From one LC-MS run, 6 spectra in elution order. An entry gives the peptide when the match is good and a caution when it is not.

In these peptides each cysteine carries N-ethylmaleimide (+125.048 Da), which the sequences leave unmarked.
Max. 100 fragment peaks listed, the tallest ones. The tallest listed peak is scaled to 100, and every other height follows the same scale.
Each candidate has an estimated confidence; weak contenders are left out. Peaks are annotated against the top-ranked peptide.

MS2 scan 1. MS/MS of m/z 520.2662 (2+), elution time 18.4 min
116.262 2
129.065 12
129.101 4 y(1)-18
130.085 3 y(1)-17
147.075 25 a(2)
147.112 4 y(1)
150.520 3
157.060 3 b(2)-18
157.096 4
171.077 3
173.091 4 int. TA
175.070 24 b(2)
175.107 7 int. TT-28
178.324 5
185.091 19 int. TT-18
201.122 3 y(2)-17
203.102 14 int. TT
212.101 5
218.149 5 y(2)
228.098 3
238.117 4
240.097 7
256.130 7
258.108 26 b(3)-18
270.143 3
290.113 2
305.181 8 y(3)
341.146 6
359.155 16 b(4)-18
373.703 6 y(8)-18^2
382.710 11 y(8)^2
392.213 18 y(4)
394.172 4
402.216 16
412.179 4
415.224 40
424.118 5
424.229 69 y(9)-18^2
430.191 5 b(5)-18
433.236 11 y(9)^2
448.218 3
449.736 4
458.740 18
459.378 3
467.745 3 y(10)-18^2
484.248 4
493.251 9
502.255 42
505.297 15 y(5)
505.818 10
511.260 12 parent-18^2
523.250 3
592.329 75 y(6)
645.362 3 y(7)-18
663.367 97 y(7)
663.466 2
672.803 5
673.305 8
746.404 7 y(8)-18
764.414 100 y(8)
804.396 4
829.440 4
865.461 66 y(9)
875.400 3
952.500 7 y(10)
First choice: SSTTASLSSAK [0.99]
Molecular formula: C41H74N12O19
Neutral mass: 1038.518 Da

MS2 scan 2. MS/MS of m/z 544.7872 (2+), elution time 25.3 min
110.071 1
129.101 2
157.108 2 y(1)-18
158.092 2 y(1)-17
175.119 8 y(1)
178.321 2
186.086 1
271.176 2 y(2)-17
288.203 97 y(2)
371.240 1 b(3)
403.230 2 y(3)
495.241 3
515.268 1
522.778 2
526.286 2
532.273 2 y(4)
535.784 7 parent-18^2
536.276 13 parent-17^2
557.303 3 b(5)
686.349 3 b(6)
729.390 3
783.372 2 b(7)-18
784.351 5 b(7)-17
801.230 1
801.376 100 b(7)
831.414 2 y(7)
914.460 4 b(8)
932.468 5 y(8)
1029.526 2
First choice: RTIGEEDLR [0.99]
Molecular formula: C44H77N15O17
Neutral mass: 1087.560 Da

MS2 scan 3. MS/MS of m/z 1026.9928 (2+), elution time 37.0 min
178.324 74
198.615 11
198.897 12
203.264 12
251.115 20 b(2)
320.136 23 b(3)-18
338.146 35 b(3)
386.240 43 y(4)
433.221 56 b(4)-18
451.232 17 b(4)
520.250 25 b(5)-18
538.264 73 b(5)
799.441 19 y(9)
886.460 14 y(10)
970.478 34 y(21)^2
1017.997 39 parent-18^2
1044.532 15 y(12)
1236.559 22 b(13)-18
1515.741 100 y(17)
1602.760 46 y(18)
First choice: (+42.01)-AHSLSPASTDSASPTSGAPAAK [0.90]
Molecular formula: C85H137N25O34
Species: Rhodotorula toruloides
Neutral mass: 2051.971 Da

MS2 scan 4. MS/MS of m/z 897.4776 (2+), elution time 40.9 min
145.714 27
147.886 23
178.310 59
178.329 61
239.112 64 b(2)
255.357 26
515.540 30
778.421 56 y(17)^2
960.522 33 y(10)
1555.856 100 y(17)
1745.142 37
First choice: THPAATAAIASSAQLAANK [0.60]; other [0.40]
Neutral mass: 1792.941 Da

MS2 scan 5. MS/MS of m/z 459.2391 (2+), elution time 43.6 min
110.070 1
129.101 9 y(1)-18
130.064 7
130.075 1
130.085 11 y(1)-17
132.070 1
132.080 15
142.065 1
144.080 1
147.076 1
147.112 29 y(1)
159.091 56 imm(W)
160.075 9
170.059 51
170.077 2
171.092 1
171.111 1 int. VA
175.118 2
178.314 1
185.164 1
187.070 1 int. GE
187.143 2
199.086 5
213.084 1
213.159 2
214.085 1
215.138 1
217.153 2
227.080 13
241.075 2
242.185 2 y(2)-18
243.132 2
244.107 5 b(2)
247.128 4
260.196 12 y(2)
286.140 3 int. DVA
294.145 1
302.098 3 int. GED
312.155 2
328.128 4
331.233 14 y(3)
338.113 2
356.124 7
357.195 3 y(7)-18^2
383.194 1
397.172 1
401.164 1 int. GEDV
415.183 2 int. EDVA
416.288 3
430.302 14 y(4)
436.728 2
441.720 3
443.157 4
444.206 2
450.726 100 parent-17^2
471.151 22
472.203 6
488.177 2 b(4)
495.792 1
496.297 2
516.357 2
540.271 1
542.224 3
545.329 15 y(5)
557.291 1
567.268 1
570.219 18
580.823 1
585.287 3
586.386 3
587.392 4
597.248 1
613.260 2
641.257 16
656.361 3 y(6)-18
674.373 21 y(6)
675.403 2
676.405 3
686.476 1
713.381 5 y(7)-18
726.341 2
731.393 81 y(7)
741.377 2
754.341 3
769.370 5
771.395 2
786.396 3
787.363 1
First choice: WGEDVAIK [0.99]
Molecular formula: C42H64N10O13
Neutral mass: 916.464 Da

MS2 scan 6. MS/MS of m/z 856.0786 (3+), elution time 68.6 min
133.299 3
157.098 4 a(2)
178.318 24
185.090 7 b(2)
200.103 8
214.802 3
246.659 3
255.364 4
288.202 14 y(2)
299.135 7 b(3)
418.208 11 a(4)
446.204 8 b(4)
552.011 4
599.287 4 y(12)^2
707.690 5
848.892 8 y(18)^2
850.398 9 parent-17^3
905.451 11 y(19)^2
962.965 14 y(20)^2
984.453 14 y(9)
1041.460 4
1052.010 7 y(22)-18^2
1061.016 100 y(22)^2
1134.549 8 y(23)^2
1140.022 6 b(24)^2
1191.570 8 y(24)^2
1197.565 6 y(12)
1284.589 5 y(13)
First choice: SPNFPVDLGGLGQSGGVQGGSDHDLR [0.90]
Molecular formula: C108H168N34O39
Neutral mass: 2565.214 Da

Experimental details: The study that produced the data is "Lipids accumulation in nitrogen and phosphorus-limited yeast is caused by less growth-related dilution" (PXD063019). Species listed for the study: Yarrowia lipolytica and Rhodotorula toruloides. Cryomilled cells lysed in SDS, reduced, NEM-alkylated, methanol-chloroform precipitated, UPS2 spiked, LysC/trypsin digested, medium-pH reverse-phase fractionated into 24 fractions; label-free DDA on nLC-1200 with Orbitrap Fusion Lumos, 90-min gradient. The sample: strain: IFO0880; material: cells; method: label-free data-dependent acquisition, Orbitrap Fusion Lumos. The protein sample was treated with trypsin for digestion. How were the ions fragmented? By HCD.